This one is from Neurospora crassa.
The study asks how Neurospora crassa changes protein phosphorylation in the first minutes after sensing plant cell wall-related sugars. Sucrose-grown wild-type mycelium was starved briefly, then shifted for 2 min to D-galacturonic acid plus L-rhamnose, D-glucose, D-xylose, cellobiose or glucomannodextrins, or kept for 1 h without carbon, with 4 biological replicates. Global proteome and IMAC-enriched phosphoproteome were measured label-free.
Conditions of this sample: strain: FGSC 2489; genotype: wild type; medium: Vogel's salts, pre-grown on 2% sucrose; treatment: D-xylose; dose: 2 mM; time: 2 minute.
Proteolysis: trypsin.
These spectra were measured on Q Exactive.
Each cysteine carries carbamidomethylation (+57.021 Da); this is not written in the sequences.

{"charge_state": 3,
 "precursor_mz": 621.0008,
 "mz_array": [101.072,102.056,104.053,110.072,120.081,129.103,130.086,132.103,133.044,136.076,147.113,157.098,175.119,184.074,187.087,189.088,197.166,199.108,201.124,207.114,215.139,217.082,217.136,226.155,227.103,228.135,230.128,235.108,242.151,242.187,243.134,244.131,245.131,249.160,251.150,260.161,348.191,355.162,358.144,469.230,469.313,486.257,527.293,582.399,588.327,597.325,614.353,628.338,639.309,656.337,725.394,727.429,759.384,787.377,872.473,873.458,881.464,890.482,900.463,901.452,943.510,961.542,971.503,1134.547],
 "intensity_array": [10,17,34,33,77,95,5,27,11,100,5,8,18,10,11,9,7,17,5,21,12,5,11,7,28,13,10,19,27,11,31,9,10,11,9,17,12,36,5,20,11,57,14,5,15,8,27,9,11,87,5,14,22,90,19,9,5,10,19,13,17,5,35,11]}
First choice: QRIEEMLAYLKPEQL, probability 99%
Mods: none
Elemental formula: C83H137N21O25S
Calculated monoisotopic mass: 1859.9815 Da
Error: -0.5 ppm
Intensity explained: 69%
Protein match: 5-methyltetrahydropteroyltriglutamate--homocysteine S-methyltransferase (met-8, Q1K5P6)
Measured neutral mass: 1859.981 Da
Termini: one end was not made by the enzyme
Assigned peaks:
| m/z | ion |
|---|---|
| 132.103 | y1 |
| 260.161 | y2 |
| 486.257 | y4 |
| 614.353 | y5 |
| 727.429 | y6 |
| 890.482 | y7 |
| 961.542 | y8 |
| 527.293 | b4 |
| 656.337 | b5 |
| 787.377 | b6 |
| 900.463 | b7 |
| 971.503 | b8 |
| 1134.547 | b9 |
| 242.151 | y2-H2O |
| 243.134 | y2-NH3 |
| 469.230 | y4-NH3 |
| 597.325 | y5-NH3 |
| 872.473 | y7-H2O |
| 873.458 | y7-NH3 |
| 943.510 | y8-H2O |
| 639.309 | b5-NH3 |
| 101.072 | a1 |
| 628.338 | a5 |
| 759.384 | a6 |
| 199.108 | internal-PE-CO |
| 207.114 | internal-AY-CO |
| 217.136 | internal-ML-CO |
| 226.155 | internal-KP |
| 227.103 | internal-PE |
| 235.108 | internal-AY |
| 242.187 | internal-LK |
| 245.131 | internal-ML |
| 348.191 | internal-LAY |
| 355.162 | internal-PEQ |
| 102.056 | imm E |
| 104.053 | imm M |
| 136.076 | imm Y |